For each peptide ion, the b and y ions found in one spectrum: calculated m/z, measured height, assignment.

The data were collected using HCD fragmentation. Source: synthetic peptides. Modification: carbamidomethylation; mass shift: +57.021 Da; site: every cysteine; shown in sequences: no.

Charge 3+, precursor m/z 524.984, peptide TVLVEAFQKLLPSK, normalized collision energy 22
686.914	1000 = y12 2+
201.123	238 = b2
630.372	161 = y11 2+
580.837	73 = y10 2+
331.198	32 = y3
314.207	30 = b3
736.448	16 = y13 2+
516.316	15 = y9 2+
444.282	7 = y4
413.276	6 = b4
480.797	4 = y8 2+
1160.667	4 = y10
557.366	3 = y5
1031.625	3 = y9
508.792	3 = b9 2+
960.588	3 = y8
813.519	3 = y7
685.461	2 = y6
147.113	2 = y1
542.318	1 = b5
613.356	1 = b6
234.145	1 = y2
621.876	1 = b11 2+
565.334	1 = b10 2+
407.263	1 = y7 2+
1129.662	1 = b10
343.234	1 = y6 2+
760.424	1 = b7

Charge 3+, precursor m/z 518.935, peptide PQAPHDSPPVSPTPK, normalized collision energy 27
411.740	1000 = y8 2+
367.167	776 = b7 2+
725.419	595 = y7
323.651	424 = b6 2+
822.472	386 = y8
415.693	309 = b8 2+
665.344	292 = y13 2+
733.326	288 = b7
244.166	282 = y2
729.373	204 = y14 2+
266.137	183 = b5 2+
226.119	164 = b2
147.113	144 = y1
581.299	141 = y11 2+
909.504	130 = y9
297.156	107 = b3
629.825	93 = y12 2+
531.267	92 = b5
529.298	89 = y5
646.294	82 = b6
1024.531	72 = y10
363.213	67 = y7 2+

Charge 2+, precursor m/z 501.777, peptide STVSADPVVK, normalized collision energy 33
715.398	1000 = y7
442.302	875 = y4
147.113	675 = y1
814.467	393 = y8
189.087	360 = b2
628.366	236 = y6
246.181	227 = y2
557.329	112 = y5
407.737	25 = y8 2+
288.155	20 = b3

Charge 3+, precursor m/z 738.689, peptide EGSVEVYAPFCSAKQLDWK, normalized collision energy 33
690.342	1000 = y11 2+
333.192	589 = y2
1379.678	334 = y11
725.861	301 = y12 2+
807.393	272 = y13 2+
147.113	244 = y1
274.103	161 = b3
856.927	134 = y14 2+
921.448	127 = y15 2+
187.071	120 = b2
975.526	112 = y8
1282.625	92 = y10
1135.556	89 = y9
641.816	88 = y10 2+
448.219	86 = y3
373.172	78 = b4
817.457	77 = y6
568.282	63 = y9 2+
1450.715	59 = y12
561.303	55 = y4
502.214	54 = b5
689.362	52 = y5

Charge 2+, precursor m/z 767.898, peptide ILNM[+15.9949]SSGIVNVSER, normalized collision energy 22
654.814	1000 = y12 2+
703.373	345 = y6
604.305	315 = y5
391.194	312 = y3
1047.543	280 = y10
960.511	244 = y9
873.479	232 = y8
711.356	226 = y13 2+
1308.621	143 = y12
1144.603	141 = b11
832.423	130 = b8
488.254	125 = b4
931.492	113 = b9
341.218	105 = b3
1194.578	100 = y11
227.175	98 = b2
490.262	94 = y4
816.457	73 = y7
575.286	69 = b5
662.318	44 = b6
1045.535	42 = b10
304.162	42 = y2
175.119	42 = y1
719.339	40 = b7
597.793	37 = y11 2+
1231.635	13 = b12
1360.678	10 = b13
1421.705	8 = y13

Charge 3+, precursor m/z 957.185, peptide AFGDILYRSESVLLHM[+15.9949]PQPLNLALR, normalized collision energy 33
1021.615	1000 = y9
796.504	290 = y7
1564.837	252 = b14
1451.753	126 = b13
851.452	100 = b15 2+
175.119	86 = y1
1338.669	85 = b12
1168.651	74 = y10
924.969	51 = b16 2+
1239.600	46 = b11
1305.710	35 = y11
391.161	34 = b4
924.562	34 = y8
219.113	29 = b2
653.358	26 = y11 2+
504.245	26 = b5
726.380	23 = b13 2+
359.240	21 = y3
472.324	21 = y4
620.304	20 = b11 2+
584.829	18 = y10 2+
276.134	17 = b3
617.329	17 = b6
669.838	16 = b12 2+
1701.896	15 = b15
699.451	15 = y6
586.367	15 = y5
511.311	14 = y9 2+

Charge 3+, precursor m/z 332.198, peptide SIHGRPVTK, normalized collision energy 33
657.404	1000 = y6
397.735	812 = y7 2+
147.113	511 = y1
248.160	263 = y2
329.206	228 = y6 2+
324.682	218 = b6 2+
444.282	115 = y4
201.123	98 = b2
648.358	79 = b6
222.644	62 = y4 2+

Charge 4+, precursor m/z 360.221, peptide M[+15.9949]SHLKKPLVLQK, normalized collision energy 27
388.255	1000 = y3
487.324	424 = y4
147.113	337 = y1
430.947	328 = y11 3+
349.234	300 = y6 2+
275.171	259 = y2
697.461	220 = y6
194.631	123 = y3 2+
600.408	103 = y5
533.871	103 = y9 2+
401.936	71 = y10 3+
477.329	68 = y8 2+
525.810	56 = b9 2+
244.166	56 = y4 2+
476.276	54 = b8 2+
413.281	35 = y7 2+
825.556	31 = y7
356.250	30 = y9 3+
372.134	24 = b3
419.734	17 = b7 2+

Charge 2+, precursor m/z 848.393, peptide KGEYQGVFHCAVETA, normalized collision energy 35
603.772	1000 = b10 2+
523.756	797 = b9 2+
909.446	741 = b8
639.290	701 = b11 2+
1046.505	491 = b9
762.378	361 = b7
191.103	241 = y2
688.824	203 = b12 2+
753.346	174 = b13 2+
315.166	172 = b3
606.288	129 = b5
186.124	94 = b2
478.230	93 = b4
663.310	90 = b6
787.340	76 = y7
1277.573	59 = b11
934.409	50 = y8

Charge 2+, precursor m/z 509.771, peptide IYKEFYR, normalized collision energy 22
742.388	1000 = y5
371.698	716 = y5 2+
453.229	678 = y6 2+
614.293	548 = y4
905.452	274 = y6
277.155	243 = b2
485.251	161 = y3
534.292	64 = b4
175.119	37 = y1
405.250	33 = b3
338.182	33 = y2
844.424	19 = b6
681.361	11 = b5

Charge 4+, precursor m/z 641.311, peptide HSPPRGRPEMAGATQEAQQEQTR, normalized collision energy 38
661.326	1000 = y5
787.386	863 = b15 2+
789.385	792 = y6
851.908	768 = b16 2+
723.357	694 = b14 2+
533.268	672 = y4
860.422	647 = y7
672.833	442 = b13 2+
225.098	382 = b2
404.225	376 = y3
644.306	342 = y17 3+
175.119	303 = y1
715.347	297 = y19 3+
887.426	267 = b17 2+
482.574	256 = b14 3+
989.465	240 = y8
525.260	228 = b15 3+
276.167	211 = y2
637.315	184 = b12 2+
568.274	181 = b16 3+
951.455	170 = b18 2+
448.891	85 = b13 3+

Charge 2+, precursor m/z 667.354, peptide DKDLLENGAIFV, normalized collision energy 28
265.155	1000 = y2
1069.552	827 = b10
956.468	526 = b9
1216.621	104 = b11
714.367	97 = b6
585.324	84 = b5
118.086	79 = y1
472.240	65 = b4
478.738	65 = b9 2+
885.431	62 = b8
443.219	45 = b8 2+
828.410	37 = b7
749.383	36 = y7
359.156	35 = b3
378.239	25 = y3

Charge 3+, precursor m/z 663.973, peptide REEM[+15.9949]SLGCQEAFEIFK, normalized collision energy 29
649.261	1000 = b5
754.413	855 = y6
762.345	833 = b6
819.367	713 = b7
883.456	692 = y7
683.376	561 = y5
294.181	527 = y2
147.113	500 = y1
1011.515	375 = y8
1228.567	347 = y10
979.397	299 = b8
407.265	275 = y3
536.308	265 = y4
562.229	250 = b4
410.187	166 = b7 2+
618.753	157 = b10 2+
415.194	151 = b3
381.676	117 = b6 2+
325.134	115 = b5 2+
1107.456	113 = b9
586.276	98 = y9 2+
1171.545	90 = y9
281.618	59 = b4 2+
1454.604	55 = b12
204.136	55 = y3 2+